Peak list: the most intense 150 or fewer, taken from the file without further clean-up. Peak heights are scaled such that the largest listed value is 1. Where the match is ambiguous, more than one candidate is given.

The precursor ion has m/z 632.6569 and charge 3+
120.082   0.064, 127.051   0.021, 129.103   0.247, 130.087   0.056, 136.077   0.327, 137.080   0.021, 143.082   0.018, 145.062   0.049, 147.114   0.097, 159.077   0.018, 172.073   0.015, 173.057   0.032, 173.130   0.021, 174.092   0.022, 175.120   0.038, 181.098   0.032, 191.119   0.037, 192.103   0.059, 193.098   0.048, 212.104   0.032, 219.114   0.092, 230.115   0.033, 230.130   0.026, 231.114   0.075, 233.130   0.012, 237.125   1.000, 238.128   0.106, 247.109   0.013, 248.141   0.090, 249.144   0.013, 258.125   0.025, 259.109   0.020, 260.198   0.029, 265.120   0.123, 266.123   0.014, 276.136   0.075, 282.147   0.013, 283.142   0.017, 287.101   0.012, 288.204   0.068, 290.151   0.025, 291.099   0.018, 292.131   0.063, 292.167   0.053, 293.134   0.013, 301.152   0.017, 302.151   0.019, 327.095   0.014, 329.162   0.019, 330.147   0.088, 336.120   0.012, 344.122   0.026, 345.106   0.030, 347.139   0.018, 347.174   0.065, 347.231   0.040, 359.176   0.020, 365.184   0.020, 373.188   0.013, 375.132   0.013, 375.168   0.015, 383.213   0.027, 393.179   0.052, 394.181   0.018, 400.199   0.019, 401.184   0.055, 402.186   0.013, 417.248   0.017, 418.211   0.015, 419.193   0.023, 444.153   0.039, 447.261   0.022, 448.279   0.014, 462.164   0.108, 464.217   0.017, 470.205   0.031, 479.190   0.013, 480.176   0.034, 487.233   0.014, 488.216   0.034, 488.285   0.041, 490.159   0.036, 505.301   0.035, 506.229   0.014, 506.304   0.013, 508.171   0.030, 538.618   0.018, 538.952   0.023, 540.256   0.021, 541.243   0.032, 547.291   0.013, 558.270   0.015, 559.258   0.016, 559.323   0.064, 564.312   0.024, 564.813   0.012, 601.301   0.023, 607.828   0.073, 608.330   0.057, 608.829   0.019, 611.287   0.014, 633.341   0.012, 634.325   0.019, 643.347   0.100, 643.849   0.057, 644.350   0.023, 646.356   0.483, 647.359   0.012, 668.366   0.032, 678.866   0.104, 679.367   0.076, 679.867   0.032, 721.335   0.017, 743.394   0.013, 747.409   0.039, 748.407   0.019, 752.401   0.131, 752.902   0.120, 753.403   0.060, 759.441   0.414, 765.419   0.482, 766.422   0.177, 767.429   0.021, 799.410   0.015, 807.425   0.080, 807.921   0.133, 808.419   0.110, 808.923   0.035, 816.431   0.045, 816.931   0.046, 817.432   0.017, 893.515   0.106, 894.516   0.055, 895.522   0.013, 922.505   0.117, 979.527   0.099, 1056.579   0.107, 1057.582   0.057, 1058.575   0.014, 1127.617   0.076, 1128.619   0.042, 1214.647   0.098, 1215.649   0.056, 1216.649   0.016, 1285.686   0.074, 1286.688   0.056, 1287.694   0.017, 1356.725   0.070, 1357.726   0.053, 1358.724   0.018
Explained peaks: 237.125 (a2); 765.419 (y7); 136.077 (imm Y); 129.103 (y1-H2O); 766.422 (y7 isotope); 807.921 (y15-NH3 2+); 752.401 (y14 2+); 265.120 (b2); 752.902 (y14 2+ isotope); 808.419 (y15-NH3 2+ isotope); 1056.579 (y9); 238.128 (a2 isotope); 893.515 (y8); 678.866 (y13 2+); 643.347 (y12 2+); 1214.647 (y11); 147.114 (y1); 219.114 (FA internal); 248.141 (QF-CO internal); 807.425 (y15-H2O 2+); 1127.617 (y10); 679.367 (y13 2+ isotope); 276.136 (QF internal); 1285.686 (y12); 607.828 (y11 2+); 1356.725 (y13); 347.174 (QFA internal); 120.082 (imm F); 292.131 (YQ internal); 753.403 (y14 2+ 2nd isotope); 608.330 (y11 2+ isotope); 643.849 (y12 2+ isotope); 1057.582 (y9 isotope); 1286.688 (y12 isotope); 1215.649 (y11 isotope); 130.087 (y1-NH3); 894.516 (y8 isotope); 292.167 (YK internal); 1357.726 (y13 isotope); 393.179 (b3); 816.931 (y15 2+ isotope); 816.431 (y15 2+); 1128.619 (y10 isotope); 347.231 (y3); 747.409 (y7-H2O); 191.119 (FA-CO internal); 505.301 (y5); 808.923 (y15-NH3 2+ 2nd isotope); 230.115 (AAS internal); 679.867 (y13 2+ 2nd isotope); 212.104 (AAS-H2O internal); 668.366 (y6); 260.198 (y2); 383.213 (y7 2+); 290.151 (FAA internal); 564.312 (y10 2+); 644.350 (y12 2+ 2nd isotope); 419.193 (PYGT internal); 447.261 (y8 2+); 137.080 (imm Y isotope); 767.429 (y7 2nd isotope); 365.184 (a3); 748.407 (y7-H2O isotope); 608.829 (y11 2+ 2nd isotope); 394.181 (b3 isotope); 1358.724 (y13 2nd isotope); 143.082 (AA internal); 159.077 (AS internal); 817.432 (y15 2+ 2nd isotope); 301.152 (AASA internal); 1287.694 (y12 2nd isotope); 1216.649 (y11 2nd isotope); 375.168 (b3-H2O); 418.211 (QFAA internal); 266.123 (b2 isotope); 506.229 (PYGTS internal); 448.279 (y4); 611.287 (b5); 293.134 (YQ internal isotope); 247.109 (b2-H2O); 249.144 (QF-CO internal isotope); 743.394 (y14-H2O 2+); 895.522 (y8 2nd isotope); 506.304 (y5 isotope); 564.813 (y10 2+ isotope)
Possible identities:
#1 TYQFAASAYKPYGTSIK [firm]
Molecular formula: C89H130N20O26 | Calculated monoisotopic mass: 1894.9465 Da | Error: +1.2 ppm | Source protein: Digestive cysteine proteinase 2 (LOC113494464, A0A7E5VJZ2) | Position in protein: 68-84 | Order not shown by the fragments: T1-Y2

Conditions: Species sampled: Trichoplusia ni. Experimental condition: strain: High Five cells; material: purified recombinant human UBR4/KCMF1/CALM1 complex with copurified insect proteins; extract: HisTrap affinity and size-exclusion purification. Proteins were digested with trypsin. Acquisition: HCD on Orbitrap Exploris 480.